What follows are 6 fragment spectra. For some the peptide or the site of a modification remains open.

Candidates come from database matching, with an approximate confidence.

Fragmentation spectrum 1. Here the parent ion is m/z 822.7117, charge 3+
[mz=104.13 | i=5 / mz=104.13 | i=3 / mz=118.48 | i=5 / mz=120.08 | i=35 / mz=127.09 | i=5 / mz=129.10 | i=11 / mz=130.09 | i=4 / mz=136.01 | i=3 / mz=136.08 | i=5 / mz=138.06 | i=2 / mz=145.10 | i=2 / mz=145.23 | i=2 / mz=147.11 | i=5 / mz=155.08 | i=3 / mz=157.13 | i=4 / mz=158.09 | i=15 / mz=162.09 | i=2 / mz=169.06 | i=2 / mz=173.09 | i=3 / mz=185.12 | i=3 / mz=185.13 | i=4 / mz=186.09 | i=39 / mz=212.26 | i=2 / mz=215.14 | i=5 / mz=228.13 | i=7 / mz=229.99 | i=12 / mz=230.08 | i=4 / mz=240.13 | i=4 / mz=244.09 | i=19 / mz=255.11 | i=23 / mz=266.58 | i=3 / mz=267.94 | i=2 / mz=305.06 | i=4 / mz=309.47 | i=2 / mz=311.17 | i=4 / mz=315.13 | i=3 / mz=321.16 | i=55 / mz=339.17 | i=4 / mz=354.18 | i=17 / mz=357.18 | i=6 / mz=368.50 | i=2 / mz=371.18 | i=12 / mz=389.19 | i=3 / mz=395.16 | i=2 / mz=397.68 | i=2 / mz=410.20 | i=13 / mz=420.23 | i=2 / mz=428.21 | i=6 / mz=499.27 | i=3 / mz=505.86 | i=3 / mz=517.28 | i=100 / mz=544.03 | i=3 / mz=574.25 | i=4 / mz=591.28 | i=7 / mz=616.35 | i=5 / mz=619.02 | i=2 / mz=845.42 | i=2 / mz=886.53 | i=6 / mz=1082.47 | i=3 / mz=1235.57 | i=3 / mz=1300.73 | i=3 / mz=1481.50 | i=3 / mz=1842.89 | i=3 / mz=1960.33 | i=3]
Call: NASVQDAATNSTAFNENDVPVC[Propionamide]K - tentative
Peak identities:
120.08 imm. F
129.10 y1-H2O
130.09 y1-NH3
145.10 AT-CO internal
147.11 y1
155.08 AT-H2O internal
158.09 a2
169.06 b2-NH3
173.09 AT internal
186.09 b2
228.13 VQ internal
230.08 ND internal
244.09 QD internal
255.11 b3-H2O
315.13 QDA internal
321.16 y2
354.18 b4-H2O
371.18 PVC[Propionamide] internal
420.23 y3
499.27 y4-H2O
517.28 y4
616.35 y5
845.42 y7
1235.57 y10

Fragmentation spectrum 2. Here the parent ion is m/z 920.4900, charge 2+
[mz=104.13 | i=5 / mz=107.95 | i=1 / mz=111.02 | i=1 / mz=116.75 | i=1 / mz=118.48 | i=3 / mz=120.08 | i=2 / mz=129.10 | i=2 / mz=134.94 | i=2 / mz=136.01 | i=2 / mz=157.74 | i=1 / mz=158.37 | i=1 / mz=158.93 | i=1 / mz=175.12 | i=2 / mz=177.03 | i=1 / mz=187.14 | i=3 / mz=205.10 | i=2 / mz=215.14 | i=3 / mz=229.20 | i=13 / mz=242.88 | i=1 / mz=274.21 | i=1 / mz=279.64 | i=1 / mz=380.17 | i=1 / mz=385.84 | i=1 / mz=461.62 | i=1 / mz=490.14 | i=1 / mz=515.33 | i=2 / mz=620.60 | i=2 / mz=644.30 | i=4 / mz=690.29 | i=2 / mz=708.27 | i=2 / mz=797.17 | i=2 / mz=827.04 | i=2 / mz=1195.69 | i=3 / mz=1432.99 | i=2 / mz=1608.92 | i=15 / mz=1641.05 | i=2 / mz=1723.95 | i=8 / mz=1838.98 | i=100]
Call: DDKERPPFIPEGVIAR picked at isotope +1 - fair
Peak identities:
120.08 imm. F
175.12 y1
515.33 y5
644.30 b5
1195.69 y11
1608.92 y14
1723.95 y15
1838.98 prec

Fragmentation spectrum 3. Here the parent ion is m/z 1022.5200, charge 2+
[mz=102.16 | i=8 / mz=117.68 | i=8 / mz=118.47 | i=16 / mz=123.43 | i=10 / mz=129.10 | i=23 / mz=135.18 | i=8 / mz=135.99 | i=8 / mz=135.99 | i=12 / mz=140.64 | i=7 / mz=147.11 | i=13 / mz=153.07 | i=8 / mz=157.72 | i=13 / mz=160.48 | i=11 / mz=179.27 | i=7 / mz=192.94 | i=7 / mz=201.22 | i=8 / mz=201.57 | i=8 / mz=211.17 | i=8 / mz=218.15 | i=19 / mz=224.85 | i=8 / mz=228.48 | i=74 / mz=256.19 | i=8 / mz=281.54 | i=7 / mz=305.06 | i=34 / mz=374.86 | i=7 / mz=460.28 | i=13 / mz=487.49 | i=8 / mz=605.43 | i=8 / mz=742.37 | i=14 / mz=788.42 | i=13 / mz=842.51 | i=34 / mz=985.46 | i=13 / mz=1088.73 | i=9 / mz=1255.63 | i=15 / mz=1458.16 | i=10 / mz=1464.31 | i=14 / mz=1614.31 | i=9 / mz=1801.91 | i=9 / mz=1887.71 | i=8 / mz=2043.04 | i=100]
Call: LDELRDQDAAKAQELEAK picked at isotope +1 - good
Peak identities:
129.10 y1-H2O
147.11 y1
218.15 y2
460.28 y4
742.37 b6
788.42 y7
985.46 b8
1255.63 b11
2043.04 prec

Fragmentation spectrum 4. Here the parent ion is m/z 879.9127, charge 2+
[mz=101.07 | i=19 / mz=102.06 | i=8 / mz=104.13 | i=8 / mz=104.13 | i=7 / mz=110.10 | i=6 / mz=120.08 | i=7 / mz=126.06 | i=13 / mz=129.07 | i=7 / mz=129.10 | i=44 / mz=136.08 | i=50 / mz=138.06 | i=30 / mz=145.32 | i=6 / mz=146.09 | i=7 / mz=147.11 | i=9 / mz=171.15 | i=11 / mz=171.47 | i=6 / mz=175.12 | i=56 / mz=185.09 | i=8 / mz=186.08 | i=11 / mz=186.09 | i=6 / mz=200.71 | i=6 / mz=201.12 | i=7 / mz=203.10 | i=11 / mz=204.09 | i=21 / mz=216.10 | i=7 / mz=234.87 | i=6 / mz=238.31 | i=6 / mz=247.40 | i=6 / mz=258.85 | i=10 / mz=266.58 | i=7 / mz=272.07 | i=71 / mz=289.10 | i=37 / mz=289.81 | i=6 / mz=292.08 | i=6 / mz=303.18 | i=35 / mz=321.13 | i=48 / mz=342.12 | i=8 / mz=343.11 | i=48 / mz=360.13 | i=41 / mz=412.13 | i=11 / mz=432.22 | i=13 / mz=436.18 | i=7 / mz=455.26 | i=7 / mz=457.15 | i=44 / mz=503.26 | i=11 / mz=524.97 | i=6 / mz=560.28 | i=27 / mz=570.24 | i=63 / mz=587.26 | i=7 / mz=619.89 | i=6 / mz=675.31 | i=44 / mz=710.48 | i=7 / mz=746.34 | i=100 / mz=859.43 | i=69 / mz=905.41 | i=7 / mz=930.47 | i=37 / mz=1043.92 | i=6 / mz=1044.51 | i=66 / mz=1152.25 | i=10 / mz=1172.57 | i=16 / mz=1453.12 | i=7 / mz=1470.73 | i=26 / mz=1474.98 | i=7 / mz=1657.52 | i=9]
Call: QC[Carbamidomethyl]ANLQNAIAD[Carbamidomethyl]AEQR - tentative; QC[Carbamidomethyl]ANLQNAIADAE[Carbamidomethyl]QR - speculative
The site of the modification is ambiguous.
Peak identities, assuming the first:
101.07 a1
102.06 imm. E
175.12 y1
186.09 AN internal
272.07 b2-NH3
289.10 b2
303.18 y2
342.12 b3-H2O
343.11 b3-NH3
360.13 b3
432.22 y3
457.15 b4-NH3
503.26 y4
570.24 b5-NH3
587.26 b5
675.31 y5
746.34 y6
859.43 y7
930.47 y8
1044.51 y9
1172.57 y10
1470.73 y13

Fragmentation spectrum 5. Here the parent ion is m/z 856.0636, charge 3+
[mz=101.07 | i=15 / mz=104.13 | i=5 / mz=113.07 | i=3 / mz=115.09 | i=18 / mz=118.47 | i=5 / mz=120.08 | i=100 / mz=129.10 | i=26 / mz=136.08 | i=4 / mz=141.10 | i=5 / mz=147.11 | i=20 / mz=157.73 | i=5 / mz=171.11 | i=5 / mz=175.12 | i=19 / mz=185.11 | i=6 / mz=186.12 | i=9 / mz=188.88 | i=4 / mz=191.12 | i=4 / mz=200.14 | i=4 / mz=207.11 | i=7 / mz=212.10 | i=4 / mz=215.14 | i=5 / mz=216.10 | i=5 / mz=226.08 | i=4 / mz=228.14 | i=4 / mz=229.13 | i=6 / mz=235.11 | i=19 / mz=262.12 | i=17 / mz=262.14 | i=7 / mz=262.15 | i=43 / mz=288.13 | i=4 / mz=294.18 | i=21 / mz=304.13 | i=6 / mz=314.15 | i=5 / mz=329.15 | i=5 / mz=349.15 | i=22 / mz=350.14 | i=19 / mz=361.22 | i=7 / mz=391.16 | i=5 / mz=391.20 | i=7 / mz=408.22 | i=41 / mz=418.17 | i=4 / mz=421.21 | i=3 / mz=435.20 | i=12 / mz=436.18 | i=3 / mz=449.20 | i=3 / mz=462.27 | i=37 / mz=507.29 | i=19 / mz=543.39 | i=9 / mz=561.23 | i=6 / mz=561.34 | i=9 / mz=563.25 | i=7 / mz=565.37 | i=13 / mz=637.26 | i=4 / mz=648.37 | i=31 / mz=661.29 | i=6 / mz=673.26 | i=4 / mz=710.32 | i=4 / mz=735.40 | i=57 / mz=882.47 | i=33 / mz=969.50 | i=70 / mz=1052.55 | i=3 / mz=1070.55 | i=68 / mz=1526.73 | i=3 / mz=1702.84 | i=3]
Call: GGFSSNSASGGSGSQ[Deamidated]ARTSFSSVTVSR - tentative; GGFSSN[Deamidated]SASGGSGSQARTSFSSVTVSR - speculative
Peak identities, assuming the first:
120.08 imm. F
175.12 y1
207.11 FS-CO internal
216.10 ASG internal
235.11 FS internal
262.12 b3
262.15 y2
349.15 b4
361.22 y3
418.17 b5-H2O
421.21 FSSV internal
436.18 b5
462.27 y4
561.34 y5
637.26 b7
648.37 y6
735.40 y7
882.47 y8
969.50 y9
1052.55 y10-H2O
1070.55 y10

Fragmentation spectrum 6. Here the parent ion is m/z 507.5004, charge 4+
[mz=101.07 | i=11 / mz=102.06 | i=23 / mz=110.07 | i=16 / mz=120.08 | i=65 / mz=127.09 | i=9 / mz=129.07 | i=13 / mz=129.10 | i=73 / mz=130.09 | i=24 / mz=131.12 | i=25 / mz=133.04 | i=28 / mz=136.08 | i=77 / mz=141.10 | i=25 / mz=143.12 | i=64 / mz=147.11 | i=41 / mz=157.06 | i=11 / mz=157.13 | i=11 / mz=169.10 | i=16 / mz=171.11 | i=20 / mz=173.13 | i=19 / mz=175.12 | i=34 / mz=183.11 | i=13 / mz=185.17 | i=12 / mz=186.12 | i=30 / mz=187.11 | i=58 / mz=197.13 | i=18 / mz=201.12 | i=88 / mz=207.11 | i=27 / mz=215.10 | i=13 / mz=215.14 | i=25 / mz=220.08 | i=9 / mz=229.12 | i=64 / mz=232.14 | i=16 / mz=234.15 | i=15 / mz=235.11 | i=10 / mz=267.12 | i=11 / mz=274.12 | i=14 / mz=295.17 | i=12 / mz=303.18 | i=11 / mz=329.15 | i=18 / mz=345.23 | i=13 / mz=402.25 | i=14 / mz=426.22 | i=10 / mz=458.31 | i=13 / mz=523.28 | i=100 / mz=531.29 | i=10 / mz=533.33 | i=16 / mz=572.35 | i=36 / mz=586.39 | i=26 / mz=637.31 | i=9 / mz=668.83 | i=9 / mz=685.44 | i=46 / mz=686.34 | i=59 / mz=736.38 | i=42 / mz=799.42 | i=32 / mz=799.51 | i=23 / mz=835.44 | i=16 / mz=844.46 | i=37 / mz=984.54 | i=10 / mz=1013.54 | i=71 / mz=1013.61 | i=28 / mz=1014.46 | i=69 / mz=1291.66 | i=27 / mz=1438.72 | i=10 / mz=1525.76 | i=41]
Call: VELC[Carbamidomethyl]SFSGYK[Carbamidomethyl]IYPGHGR - good
Peak identities:
102.06 imm. E
110.07 imm. H
120.08 imm. F
133.04 imm. C(cam)
136.08 imm. Y
175.12 y1
201.12 a2
229.12 b2
232.14 y2
426.22 y4
523.28 y5
686.34 y6
799.42 y7
984.54 y8
1291.66 y11
1438.72 y12
1525.76 y13

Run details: Sample origin: Mus musculus. Enzyme: trypsin. The mass spectrometer used for acquisition was Q Exactive HF. Processing: isotope clusters collapsed and converted to charge 1; other peaks left as measured.